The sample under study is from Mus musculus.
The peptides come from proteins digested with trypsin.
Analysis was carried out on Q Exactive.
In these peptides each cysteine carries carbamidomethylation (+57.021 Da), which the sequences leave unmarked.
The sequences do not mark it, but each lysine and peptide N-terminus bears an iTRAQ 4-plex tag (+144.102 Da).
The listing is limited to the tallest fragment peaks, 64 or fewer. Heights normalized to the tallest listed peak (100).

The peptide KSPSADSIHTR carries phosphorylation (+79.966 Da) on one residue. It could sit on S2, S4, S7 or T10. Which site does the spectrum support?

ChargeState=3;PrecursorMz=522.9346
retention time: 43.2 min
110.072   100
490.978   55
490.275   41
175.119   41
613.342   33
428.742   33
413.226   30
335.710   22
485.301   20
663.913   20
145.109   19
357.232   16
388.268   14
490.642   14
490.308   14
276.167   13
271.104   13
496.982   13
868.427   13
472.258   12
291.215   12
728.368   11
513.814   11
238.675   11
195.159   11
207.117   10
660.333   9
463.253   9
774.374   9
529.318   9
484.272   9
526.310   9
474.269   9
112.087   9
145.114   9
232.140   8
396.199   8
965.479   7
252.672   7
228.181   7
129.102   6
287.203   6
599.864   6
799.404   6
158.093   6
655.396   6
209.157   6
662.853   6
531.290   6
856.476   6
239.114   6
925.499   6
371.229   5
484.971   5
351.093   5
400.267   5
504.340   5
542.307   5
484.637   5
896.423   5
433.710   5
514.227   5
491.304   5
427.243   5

The peptide is KSPS[+79.9663]ADSIHTR, with the modification on S4. The observation of b2(2+) at 252.672 and b2 at 504.340 is consistent with S4 and inconsistent with S2. The modification must be on S4, not on S7, to fit y5 at 613.342, y6 at 728.368 and y7 at 799.404. Localization to S4 is in line with y2 at 276.167, y3 at 413.226 and y5 at 613.342; localization to T10 is not.

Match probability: 0.99
Fragment matches: 110.072 H immonium | 490.275 p-H3PO4(3+) | 175.119 y1 | 613.342 y5 | 428.742 b6-H3PO4(2+) | 413.226 y3 | 335.710 b4-H3PO4(2+) | 145.109 intact tag | 276.167 y2 | 868.427 y8-H3PO4 | 472.258 b7-H3PO4(2+) | 728.368 y6 | 207.117 y3(2+) | 526.310 y4 | 112.087 R-NH3 immonium | 396.199 y3-NH3 | 965.479 y9-H3PO4 | 252.672 b2(2+) | 799.404 y7 | 158.093 y1-NH3 | 209.157 b1(2+) | 856.476 b6-H3PO4 | 239.114 internal-HT | 371.229 b5-H3PO4(2+) | 504.340 b2